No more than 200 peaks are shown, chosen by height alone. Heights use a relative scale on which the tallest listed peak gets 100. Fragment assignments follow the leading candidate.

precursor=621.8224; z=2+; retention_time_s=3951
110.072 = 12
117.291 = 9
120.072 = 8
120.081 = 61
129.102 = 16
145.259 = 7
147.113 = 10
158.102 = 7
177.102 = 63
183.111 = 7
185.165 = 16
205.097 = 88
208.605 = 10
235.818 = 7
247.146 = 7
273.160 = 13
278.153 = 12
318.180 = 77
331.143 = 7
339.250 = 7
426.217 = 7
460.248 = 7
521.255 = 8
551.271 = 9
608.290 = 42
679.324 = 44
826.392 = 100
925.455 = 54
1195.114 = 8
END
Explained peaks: y1 147.113, y2 278.153, y4 551.271, y5 608.290, y6 679.324, y7 826.392, y8 925.455, b2 205.097, b3 318.180, y1-H2O 129.102, a2 177.102, VF internal 247.146, GC(cam)L internal 331.143, imm. F 120.081
Top hit: GFLVFAGC(cam)LMK (very strong, 99%)
Molecular formula: C58H91N13O13S2; Calculated mass: 1241.6301 Da; Error: +0.1 ppm; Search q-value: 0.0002; Precursor neutral mass: 1241.630 Da; Order not fixed by the main ion series: G1-F2, C8-L9

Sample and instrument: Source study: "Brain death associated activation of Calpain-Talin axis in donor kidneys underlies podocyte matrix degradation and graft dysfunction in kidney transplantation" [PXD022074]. Source species: Homo sapiens. Peptides were generated by digestion with trypsin. The mass spectrometer was Q Exactive HF.